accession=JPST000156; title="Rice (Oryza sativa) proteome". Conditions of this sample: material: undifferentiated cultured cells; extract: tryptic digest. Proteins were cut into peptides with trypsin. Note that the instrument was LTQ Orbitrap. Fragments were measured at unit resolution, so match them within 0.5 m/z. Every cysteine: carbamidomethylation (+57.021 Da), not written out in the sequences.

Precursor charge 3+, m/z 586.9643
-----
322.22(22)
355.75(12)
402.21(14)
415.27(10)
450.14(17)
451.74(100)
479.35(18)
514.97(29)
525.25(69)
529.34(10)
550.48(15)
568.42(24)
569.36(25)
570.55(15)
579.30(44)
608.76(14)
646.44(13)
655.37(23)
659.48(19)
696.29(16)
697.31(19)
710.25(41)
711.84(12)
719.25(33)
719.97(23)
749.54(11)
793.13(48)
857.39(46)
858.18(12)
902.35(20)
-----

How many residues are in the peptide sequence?
The peptide is 14 residues long.

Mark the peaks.
322.22: y2
355.75: y5^2+
402.21: b7^2+
450.14: y3
451.74: b8^2+
525.25: b9^2+
579.30: y4
646.44: b11-H2O^2+
655.37: b11^2+
710.25: y5
719.25: b12^2+
793.13: b13^2+
857.39: y6
902.35: b8

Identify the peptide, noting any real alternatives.
RPPSAFFVFMEQFR, 0.99

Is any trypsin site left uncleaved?
No site was missed.

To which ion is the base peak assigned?
What appears at m/z 451.74 is b8^2+, namely the first 8 residues (RPPSAFFV), charge 2+.